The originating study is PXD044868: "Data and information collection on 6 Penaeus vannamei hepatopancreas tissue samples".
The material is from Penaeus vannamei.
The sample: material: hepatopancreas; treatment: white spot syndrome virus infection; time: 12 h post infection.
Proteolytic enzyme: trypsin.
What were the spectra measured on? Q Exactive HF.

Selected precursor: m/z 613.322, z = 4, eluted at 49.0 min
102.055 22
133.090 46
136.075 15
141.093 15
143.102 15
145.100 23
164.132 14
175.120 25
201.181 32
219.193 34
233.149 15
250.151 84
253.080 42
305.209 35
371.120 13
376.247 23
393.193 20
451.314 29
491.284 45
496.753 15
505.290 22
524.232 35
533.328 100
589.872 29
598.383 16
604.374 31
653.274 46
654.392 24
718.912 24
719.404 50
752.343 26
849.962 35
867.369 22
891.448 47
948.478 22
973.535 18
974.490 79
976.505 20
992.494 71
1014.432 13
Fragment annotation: 175.120 [y1], 393.193 [y3], 524.232 [y4], 653.274 [y5], 752.343 [y6], 867.369 [y7], 1014.432 [y8], 376.247 [b1], 505.290 [b2], 533.328 [b4^2+], 589.872 [b5^2+], 654.392 [b6^2+], 718.912 [b7^2+], 849.962 [b9^2+], 102.055 [immonium E]
Leading candidate: [+304.2054]-AEQK[+304.2054]LEEFDVEMSMR
Conf.: 99%
Also possible: none in contention
Modifications: an iTRAQ 8-plex tag on the N-terminus and an iTRAQ 8-plex tag on K4 | Chemical formula: C91[13C]14H172N26[15N]2O34S2 | Matched intensity: 36% | Bonds covered: 12 of 14 | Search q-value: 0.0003 | Taxon: Penaeus vannamei | Order taken from the database: Q3-K4, S13-M14